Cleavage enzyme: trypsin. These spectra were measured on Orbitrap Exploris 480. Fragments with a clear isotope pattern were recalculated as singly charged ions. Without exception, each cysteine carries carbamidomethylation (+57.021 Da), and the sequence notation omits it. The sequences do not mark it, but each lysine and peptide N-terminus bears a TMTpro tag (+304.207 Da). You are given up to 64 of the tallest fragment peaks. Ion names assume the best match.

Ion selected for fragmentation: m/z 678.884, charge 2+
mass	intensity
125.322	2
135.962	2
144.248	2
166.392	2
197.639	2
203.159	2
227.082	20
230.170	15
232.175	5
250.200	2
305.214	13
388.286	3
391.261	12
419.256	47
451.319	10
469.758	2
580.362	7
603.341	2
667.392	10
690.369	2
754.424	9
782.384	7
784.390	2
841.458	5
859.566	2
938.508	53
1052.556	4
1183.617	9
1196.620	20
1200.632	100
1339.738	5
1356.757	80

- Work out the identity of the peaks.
  451.319,y1
580.362,y2
667.392,y3
754.424,y4
841.458,y5
938.508,y6
469.758,y6 2+
419.256,b1
603.341,b3
690.369,b4
391.261,a1
1356.757,prec
305.214,whole tag

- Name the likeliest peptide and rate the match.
  NPSSSEK
Chance of being right: 0.99

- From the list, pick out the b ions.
  b1, b3 and b4.

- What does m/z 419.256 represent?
  The signal at m/z 419.256 corresponds to b1, namely the first residue (N), charge 1+.

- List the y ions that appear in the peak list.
  y1, y2, y3, y4, y5 and y6.